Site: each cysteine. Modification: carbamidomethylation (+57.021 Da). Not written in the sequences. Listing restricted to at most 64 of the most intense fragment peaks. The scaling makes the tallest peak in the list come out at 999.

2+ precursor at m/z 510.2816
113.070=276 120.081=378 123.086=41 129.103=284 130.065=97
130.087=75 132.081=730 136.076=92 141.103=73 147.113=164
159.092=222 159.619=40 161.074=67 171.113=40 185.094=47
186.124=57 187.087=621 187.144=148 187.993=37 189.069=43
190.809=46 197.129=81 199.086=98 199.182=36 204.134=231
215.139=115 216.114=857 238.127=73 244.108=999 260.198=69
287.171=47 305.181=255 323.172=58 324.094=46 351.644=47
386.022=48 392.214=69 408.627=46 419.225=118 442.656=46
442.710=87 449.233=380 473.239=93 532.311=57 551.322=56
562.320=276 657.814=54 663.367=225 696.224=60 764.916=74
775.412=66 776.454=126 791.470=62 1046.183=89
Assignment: GWLTLGSTGK
Confidence in the match: 99%
Mods: none
Theoretical neutral mass: 1018.5447 Da
Precursor mass error: +3.8 ppm
Matched intensity: 54%
Backbone bonds with an ion: 8 of 9
Protein match: Outer membrane protein assembly factor BamA (HMPREF9195_01345, A0AA87NRY2)
Protein positions: 705-714
Observed mass: 1018.549 Da
Assigned peaks:
* 129.103 = y1-H2O
* 130.087 = y1-NH3
* 147.113 = y1
* 159.092 = Imm-W
* 171.113 = int. LG
* 186.124 = y2-H2O
* 187.144 = int. LT-CO
* 197.129 = int. LT-H2O
* 204.134 = y2
* 215.139 = int. LT
* 216.114 = a2
* 244.108 = b2
* 287.171 = y3-H2O
* 305.181 = y3
* 392.214 = y4
* 449.233 = y5
* 562.320 = y6
* 663.367 = y7
* 776.454 = y8

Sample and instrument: Recorded for this sample: material: cell pellet. The enzyme used for digestion was trypsin. Note that the instrument was Q Exactive.